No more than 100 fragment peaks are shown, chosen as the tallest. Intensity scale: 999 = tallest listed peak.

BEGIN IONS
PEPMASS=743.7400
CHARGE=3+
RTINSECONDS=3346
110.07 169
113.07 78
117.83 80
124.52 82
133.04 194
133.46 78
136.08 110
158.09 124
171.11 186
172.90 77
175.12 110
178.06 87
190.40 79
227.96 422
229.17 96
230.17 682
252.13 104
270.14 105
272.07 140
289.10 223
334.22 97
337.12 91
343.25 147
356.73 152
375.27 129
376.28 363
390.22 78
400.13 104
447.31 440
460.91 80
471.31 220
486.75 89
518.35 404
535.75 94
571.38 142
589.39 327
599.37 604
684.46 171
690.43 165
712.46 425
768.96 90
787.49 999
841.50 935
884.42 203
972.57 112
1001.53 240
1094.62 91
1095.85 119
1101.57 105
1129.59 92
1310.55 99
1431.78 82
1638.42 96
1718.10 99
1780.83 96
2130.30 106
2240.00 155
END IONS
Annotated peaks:
* 376.28 = y1
* 447.31 = y2
* 518.35 = y3
* 589.39 = y4
* 690.43 = y5
* 787.49 = y6
* 972.57 = y8
* 343.25 = b1
* 471.31 = b2
* 599.37 = b3
* 712.46 = b4
* 841.50 = b5
* 1001.53 = b6
* 1129.59 = b7
* 571.38 = a3
* 684.46 = a4
* 252.13 = internal APT-H2O
* 270.14 = internal APT
* 289.10 = internal C[Carbamidomethyl]Q
* 133.04 = immonium C(cam)
* 230.17 = intact tag
Rank 1: [TMT6plex]-LQQLEC[Carbamidomethyl]QQNAPTAAAK[TMT6plex] - 0.99
Calculated monoisotopic mass: 2228.1989 Da; Mass error: -0.3 ppm; Matched intensity: 63%; Backbone bonds with an ion: 14 of 15; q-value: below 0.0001; Neutral mass: 2228.198 Da

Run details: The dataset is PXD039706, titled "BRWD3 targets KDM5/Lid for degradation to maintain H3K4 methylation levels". Sample species: Drosophila melanogaster. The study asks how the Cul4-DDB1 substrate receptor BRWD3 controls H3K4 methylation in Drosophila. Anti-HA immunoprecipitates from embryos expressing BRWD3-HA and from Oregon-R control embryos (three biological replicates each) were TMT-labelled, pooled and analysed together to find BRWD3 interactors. Experimental condition: material: embryos; time: 18-24 h after egg laying; extract: anti-HA immunoprecipitation; mixed conditions: BRWD3-HA IP and Oregon-R control IP, 3 replicates each. Cleaved with trypsin. For these measurements the instrument was Orbitrap Fusion and fragmentation was done by HCD.